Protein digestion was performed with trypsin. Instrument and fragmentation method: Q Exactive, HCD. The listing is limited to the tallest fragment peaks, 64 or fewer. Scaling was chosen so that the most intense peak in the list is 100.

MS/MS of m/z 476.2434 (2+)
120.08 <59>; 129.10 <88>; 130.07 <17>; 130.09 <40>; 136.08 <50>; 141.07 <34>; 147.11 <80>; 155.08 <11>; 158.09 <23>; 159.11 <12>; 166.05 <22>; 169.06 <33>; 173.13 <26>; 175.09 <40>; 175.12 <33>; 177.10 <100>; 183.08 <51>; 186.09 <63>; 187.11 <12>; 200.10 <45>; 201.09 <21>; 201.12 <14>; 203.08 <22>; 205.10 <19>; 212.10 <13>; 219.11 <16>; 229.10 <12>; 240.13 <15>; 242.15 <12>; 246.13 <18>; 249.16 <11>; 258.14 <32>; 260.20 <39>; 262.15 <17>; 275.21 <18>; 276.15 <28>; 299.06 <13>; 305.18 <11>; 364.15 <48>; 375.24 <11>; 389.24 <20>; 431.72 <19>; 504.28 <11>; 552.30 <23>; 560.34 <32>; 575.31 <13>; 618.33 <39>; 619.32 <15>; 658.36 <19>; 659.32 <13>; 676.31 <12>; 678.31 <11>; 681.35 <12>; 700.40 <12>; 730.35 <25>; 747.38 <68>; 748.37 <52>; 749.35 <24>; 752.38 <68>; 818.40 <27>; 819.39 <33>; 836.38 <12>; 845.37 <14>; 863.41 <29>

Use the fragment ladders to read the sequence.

The precursor ion (m/z 476.2434, charge 2+) has a neutral mass of 950.472 Da.

y ions read from the C-terminal end; the starting point is water plus a proton (19.018):
y1 147.11: +128.09 = K
y2 276.15: +129.04 = E
y3 389.24: +113.09 = L/I
y4 552.30: +163.06 = Y
y5 681.35: +129.05 = E
y6 752.38: +71.03 = A
Remainder from the last y ion to MH+: 199.10 = possibly A + Q

Putting the steps together: {199.10}AEYLEK. This is not a full sequence. L = Leu or Ile.

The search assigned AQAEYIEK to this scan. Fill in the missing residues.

The gap of 199.10 is AQ, calculated 199.096.
Calculated mass 950.471 Da; observed 950.472 Da.

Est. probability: 0.99
Peak labels: {"y1-H2O": 129.10, "y1": 147.11, "y6": 752.38, "b2-NH3": 183.08, "imm. Y": 136.08, "internal AEY": 364.15, "b2": 200.10, "y1-NH3": 130.09, "y2-H2O": 258.14, "y7-NH3": 863.41, "y2": 276.15, "y4": 552.30, "y3": 389.24, "y7-H2O²⁺": 431.72, "y5": 681.35}